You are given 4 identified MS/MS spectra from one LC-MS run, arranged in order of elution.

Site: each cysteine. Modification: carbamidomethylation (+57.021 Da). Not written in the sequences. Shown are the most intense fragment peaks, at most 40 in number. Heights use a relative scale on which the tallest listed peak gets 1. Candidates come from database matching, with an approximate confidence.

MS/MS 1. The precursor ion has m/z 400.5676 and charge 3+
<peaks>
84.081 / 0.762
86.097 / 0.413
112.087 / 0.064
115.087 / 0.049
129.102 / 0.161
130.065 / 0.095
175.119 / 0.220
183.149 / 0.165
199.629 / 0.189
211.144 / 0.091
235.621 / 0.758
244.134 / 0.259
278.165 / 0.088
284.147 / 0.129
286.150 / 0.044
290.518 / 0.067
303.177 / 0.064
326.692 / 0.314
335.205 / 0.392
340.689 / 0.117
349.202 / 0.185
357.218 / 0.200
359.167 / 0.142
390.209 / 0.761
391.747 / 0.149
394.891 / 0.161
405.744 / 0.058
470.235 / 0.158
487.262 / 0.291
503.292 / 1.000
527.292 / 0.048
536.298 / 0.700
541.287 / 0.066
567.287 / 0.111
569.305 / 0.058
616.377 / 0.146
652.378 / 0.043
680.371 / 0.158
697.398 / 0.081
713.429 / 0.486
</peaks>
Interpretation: KSRDPLLSQR
P(correct): 99%
Close rivals: nothing close
Measured neutral mass: 1198.681 Da
Marked peaks: 84.081 (immonium K-17), 86.097 (immonium L/I), 112.087 (immonium R-17), 175.119 (y1), 183.149 (int(PL-28)), 211.144 (int(PL)), 235.621 (b4-17(2+)), 244.134 (b4(2+)), 284.147 (b5-17(2+)), 286.150 (y2-17), 303.177 (y2), 340.689 (b6-17(2+)), 349.202 (b6(2+)), 357.218 (y6(2+)), 359.167 (int(SRD)), 390.209 (y3), 394.891 (precursor-17(3+)), 405.744 (b7(2+)), 470.235 (b4-17), 487.262 (b4), 503.292 (y4), 527.292 (y9-18(2+)), 536.298 (y9(2+)), 567.287 (b5-17), 616.377 (y5), 680.371 (b6-17), 697.398 (b6), 713.429 (y6)

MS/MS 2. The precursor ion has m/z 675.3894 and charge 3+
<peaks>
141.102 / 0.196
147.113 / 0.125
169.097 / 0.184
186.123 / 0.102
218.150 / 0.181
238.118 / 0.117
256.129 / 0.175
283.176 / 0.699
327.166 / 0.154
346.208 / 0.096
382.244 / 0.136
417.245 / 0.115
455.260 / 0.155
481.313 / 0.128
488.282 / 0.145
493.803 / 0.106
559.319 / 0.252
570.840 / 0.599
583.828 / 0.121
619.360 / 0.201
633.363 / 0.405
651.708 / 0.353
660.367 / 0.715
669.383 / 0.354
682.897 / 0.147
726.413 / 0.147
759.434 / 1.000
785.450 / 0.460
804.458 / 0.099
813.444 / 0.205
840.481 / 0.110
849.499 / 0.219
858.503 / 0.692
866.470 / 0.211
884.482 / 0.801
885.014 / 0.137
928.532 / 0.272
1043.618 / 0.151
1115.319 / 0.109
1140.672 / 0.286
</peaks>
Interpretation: APSAKGTISAPGKVVTAAAQAK
P(correct): 99%
Close rivals: nothing close
Measured neutral mass: 2023.146 Da
Marked peaks: 141.102 (a2), 147.113 (y1), 169.097 (b2), 186.123 (int(KG)), 218.150 (y2), 238.118 (b3-18), 256.129 (b3), 283.176 (int(PGK)), 327.166 (b4), 346.208 (y3), 382.244 (int(PGKV)), 417.245 (y4), 455.260 (b5), 481.313 (int(PGKVV)), 488.282 (y5), 493.803 (y10(2+)), 559.319 (y6), 570.840 (y12(2+)), 583.828 (b13(2+)), 619.360 (y20(3+)), 633.363 (b14(2+)), 651.708 (y21(3+)), 660.367 (y7), 669.383 (precursor-18(3+)), 682.897 (b15(2+)), 726.413 (b8), 759.434 (y8), 785.450 (y17(2+)), 804.458 (b18(2+)), 813.444 (b9), 849.499 (y18(2+)), 858.503 (y9), 866.470 (b10-18), 884.482 (b10), 885.014 (y19(2+)), 928.532 (y20(2+)), 1043.618 (y11), 1140.672 (y12)

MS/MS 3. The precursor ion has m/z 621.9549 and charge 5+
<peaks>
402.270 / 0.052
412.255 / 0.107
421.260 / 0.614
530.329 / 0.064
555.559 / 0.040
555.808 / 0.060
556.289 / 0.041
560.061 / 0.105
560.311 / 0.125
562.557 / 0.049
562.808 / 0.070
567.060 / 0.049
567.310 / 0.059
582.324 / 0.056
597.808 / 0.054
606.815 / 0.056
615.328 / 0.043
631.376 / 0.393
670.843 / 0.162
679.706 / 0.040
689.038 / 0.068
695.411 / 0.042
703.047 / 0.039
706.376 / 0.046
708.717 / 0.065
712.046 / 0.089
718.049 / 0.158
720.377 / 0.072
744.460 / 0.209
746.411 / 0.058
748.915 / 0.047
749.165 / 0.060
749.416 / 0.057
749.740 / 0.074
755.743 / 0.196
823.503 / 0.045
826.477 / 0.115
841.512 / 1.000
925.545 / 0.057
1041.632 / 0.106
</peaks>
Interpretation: ISDGKKQEGPATQVSKKNPASLPLTQAALK
P(correct): 90%
Close rivals: nothing close
Measured neutral mass: 3104.738 Da
Marked peaks: 402.270 (y4), 412.255 (y8-18(2+)), 421.260 (y8(2+)), 530.329 (y5), 556.289 (b11(2+)), 582.324 (int(PLTQAA)), 597.808 (b12-18(2+)), 606.815 (b12(2+)), 631.376 (y6), 670.843 (b13(2+)), 689.038 (b20(3+)), 718.049 (b21(3+)), 720.377 (b14(2+)), 744.460 (y7), 755.743 (b22(3+)), 823.503 (y8-18), 841.512 (y8), 1041.632 (y10)

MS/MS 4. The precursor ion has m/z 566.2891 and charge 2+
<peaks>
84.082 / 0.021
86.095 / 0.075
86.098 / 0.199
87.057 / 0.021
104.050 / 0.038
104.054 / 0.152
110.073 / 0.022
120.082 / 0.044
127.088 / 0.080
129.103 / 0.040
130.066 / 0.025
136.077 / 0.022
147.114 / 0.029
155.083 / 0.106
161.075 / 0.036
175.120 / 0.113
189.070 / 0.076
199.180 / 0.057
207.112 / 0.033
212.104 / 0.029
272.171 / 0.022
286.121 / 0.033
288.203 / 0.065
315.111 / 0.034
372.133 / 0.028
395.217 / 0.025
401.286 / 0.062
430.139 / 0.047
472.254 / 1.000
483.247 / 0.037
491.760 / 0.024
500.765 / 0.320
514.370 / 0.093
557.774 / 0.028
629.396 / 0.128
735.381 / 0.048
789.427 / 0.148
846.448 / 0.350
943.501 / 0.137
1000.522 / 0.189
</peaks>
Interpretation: MGPGCDLLLR
P(correct): 99%
Close rivals: nothing close
Measured neutral mass: 1130.564 Da
Marked peaks: 86.095 (immonium L/I), 104.054 (immonium M), 127.088 (int(GP-28)), 155.083 (int(GP)), 161.075 (a2), 175.120 (y1), 189.070 (b2), 212.104 (int(GPG)), 286.121 (b3), 288.203 (y2), 315.111 (int(PGC)), 372.133 (int(GPGC)), 395.217 (y6(2+)), 401.286 (y3), 430.139 (int(PGCD)), 472.254 (y8(2+)), 491.760 (y9-18(2+)), 500.765 (y9(2+)), 514.370 (y4), 557.774 (precursor-17(2+)), 629.396 (y5), 789.427 (y6), 846.448 (y7), 943.501 (y8), 1000.522 (y9)

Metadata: Derived from Homo sapiens. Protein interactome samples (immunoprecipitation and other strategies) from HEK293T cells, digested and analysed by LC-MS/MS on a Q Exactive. The sample: strain: HEK293T; material: cells. Digestion protease: trypsin. The peptide ions were fragmented by HCD.